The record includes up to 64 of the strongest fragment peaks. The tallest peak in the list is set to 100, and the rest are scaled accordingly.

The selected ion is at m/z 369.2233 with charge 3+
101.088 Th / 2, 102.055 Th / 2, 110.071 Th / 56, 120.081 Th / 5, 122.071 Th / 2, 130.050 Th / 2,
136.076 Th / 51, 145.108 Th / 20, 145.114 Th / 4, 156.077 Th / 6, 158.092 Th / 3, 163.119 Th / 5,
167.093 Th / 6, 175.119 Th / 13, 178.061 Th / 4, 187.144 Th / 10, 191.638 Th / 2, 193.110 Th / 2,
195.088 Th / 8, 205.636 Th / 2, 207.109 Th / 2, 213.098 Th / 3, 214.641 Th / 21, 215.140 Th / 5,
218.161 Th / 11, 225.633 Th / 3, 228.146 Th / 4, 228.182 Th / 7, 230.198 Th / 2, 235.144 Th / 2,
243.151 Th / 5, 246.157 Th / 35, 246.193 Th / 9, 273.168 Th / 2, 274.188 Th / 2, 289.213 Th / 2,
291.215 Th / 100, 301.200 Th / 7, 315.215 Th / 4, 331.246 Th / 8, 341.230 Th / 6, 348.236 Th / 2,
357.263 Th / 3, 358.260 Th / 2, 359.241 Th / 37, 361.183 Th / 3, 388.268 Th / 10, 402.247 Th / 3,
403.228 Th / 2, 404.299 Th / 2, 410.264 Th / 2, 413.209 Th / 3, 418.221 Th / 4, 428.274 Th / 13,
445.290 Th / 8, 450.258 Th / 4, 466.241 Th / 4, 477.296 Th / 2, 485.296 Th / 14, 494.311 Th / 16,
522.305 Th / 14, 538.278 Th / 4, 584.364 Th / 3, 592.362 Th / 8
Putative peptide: [+144.1021]-TIYVGHK[+144.1021]
Reliability: secure, 99%
Other contenders: none
Formula: C46[13C]6H84N12[15N]2O12
Monoisotopic mass: 1104.6535 Da
Share of listed intensity explained: 71%
Bonds covered: 6 of 6
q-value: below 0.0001
Observed mass: 1104.648 Da
Order taken from the database: none
What each peak is: immonium H 110.071, immonium Y 136.076, tag ion 145.108, internal GH-CO 167.093, internal GH 195.088, y2²⁺ 214.641, y2²⁺ M+1 215.140, a1 218.161, y3²⁺ 243.151, b1 246.157, y1-NH3 274.188, y1 291.215, a2 331.246, b2-H2O 341.230, b2 359.241, y2-H2O 410.264, y2 428.274, y3 485.296, a3 494.311, b3 522.305, y4 584.364

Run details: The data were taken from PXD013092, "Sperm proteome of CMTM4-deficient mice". The sample was prepared from Mus musculus. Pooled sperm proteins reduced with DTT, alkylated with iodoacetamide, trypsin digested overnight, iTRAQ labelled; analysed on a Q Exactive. Conditions of this sample: material: sperm; itraq mix: Cmtm4 knockout and wild type. The protease used was trypsin. Instrument | Q Exactive.